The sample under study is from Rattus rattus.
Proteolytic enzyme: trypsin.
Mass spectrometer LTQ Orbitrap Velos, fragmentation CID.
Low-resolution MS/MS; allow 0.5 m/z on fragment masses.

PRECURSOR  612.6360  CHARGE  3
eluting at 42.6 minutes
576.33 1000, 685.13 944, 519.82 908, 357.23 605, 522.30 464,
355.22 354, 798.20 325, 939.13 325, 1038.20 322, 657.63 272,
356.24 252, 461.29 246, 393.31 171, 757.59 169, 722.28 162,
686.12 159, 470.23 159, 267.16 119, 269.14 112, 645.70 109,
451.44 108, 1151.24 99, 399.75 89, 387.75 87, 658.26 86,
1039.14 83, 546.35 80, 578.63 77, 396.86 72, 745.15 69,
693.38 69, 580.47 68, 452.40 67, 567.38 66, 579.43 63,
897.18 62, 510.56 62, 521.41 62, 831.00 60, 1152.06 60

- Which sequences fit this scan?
  (+304.21)-TDSTTEVIYEAM(+15.99)R
P(correct): 99%
Not ruled out: nothing close

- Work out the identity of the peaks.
  * 355.22 = b4++
* 393.31 = y3+
* 399.75 = y6++
* 461.29 = b6-H2O++
* 470.23 = b6++
* 510.56 = b7-H2O++
* 519.82 = b7++
* 522.30 = y4+
* 567.38 = b8-H2O++
* 576.33 = b8++
* 657.63 = b9++
* 658.26 = y11++
* 685.13 = y5+
* 686.12 = y5+ M+1
* 722.28 = b10++
* 757.59 = b11++
* 798.20 = y6+
* 897.18 = y7+
* 939.13 = b6+
* 1038.20 = b7+
* 1039.14 = b7+ M+1
* 1151.24 = b8+
* 1152.06 = b8+ M+1

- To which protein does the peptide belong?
  DCC-interacting protein 13-beta (Appl2, B4F779, Rattus norvegicus), residues 504 to 516.

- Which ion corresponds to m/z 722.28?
  m/z 722.28 is identified as b10++, representing the first 10 residues (TDSTTEVIYE), charge 2+.

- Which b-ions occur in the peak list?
  b4, b6, b7, b8, b9, b10 and b11.